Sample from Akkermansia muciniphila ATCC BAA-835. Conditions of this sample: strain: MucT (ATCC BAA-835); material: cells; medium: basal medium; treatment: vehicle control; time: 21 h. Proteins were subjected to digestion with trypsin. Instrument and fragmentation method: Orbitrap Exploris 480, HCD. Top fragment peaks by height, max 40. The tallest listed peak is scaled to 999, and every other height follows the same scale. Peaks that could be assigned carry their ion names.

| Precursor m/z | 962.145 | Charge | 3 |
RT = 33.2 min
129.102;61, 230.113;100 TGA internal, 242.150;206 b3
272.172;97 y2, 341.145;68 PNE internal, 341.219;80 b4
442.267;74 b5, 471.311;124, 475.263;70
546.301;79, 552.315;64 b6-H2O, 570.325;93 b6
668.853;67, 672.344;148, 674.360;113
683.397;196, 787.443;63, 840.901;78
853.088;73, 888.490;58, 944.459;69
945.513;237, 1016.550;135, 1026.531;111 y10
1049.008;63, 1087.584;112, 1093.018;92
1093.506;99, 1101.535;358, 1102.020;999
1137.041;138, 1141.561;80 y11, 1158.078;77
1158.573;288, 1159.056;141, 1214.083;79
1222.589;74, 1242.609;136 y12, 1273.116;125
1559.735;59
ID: AGIVTQLPNEFGVCNVTDTGANPDAKPR
Assignment confidence: 0.90
PTMs: none | Molecular formula: C123H198N36O42S | Calculated monoisotopic mass: 2883.4185 Da | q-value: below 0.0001 | From protein: Phosphate acyltransferase (plsX, B2UMF9) | Protein positions: 125-152